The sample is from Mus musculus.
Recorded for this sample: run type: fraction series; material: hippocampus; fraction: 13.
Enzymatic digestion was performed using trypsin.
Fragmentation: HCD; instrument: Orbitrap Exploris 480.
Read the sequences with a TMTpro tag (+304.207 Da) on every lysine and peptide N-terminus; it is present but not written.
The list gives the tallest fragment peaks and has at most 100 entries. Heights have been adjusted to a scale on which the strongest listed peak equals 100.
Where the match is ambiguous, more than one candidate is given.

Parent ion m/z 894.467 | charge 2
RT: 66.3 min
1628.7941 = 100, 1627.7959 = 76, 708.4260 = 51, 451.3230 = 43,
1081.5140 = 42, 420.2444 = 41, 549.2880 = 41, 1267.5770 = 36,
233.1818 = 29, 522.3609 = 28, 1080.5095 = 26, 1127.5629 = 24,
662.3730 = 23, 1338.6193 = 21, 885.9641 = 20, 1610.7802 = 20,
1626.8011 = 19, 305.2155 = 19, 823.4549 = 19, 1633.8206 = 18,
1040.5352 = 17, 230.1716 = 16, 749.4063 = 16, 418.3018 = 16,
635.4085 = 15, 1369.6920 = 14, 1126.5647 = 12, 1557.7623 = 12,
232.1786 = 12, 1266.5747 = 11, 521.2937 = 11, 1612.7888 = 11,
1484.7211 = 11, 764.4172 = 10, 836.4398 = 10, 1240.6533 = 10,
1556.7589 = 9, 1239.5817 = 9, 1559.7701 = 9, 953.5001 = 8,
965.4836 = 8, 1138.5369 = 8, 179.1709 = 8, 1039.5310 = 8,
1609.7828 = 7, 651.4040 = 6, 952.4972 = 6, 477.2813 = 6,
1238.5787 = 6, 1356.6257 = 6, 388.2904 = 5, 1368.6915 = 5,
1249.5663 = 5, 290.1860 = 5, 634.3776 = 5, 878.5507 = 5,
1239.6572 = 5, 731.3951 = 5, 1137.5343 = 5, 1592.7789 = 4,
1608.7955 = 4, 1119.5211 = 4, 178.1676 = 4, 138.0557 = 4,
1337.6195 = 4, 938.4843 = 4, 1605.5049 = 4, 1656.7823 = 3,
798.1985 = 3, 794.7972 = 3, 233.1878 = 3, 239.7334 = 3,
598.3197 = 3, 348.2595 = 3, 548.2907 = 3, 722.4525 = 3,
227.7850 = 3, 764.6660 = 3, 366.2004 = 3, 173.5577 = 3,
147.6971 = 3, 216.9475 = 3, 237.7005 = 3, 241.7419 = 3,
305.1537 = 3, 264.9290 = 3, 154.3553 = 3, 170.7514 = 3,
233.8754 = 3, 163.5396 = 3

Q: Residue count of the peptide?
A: Length: 11 residues.

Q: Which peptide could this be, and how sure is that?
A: DELSSEDGEAK - 0.99

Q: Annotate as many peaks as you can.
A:
- 451.3230: y1
- 522.3609: y2
- 651.4040: y3
- 708.4260: y4
- 823.4549: y5
- 952.4972: y6
- 1039.5310: y7
- 1126.5647: y8
- 1239.6572: y9
- 1368.6915: y10
- 420.2444: b1
- 549.2880: b2
- 662.3730: b3
- 749.4063: b4
- 836.4398: b5
- 965.4836: b6
- 1080.5095: b7
- 1137.5343: b8
- 1266.5747: b9
- 1337.6195: b10
- 731.3951: b4-18
- 1119.5211: b8-18
- 521.2937: a2
- 634.3776: a3
- 1238.5787: a9
- 305.2155: cleaved tag

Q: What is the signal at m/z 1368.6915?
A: m/z 1368.6915: y10, the last 10 residues (ELSSEDGEAK), charge 1+.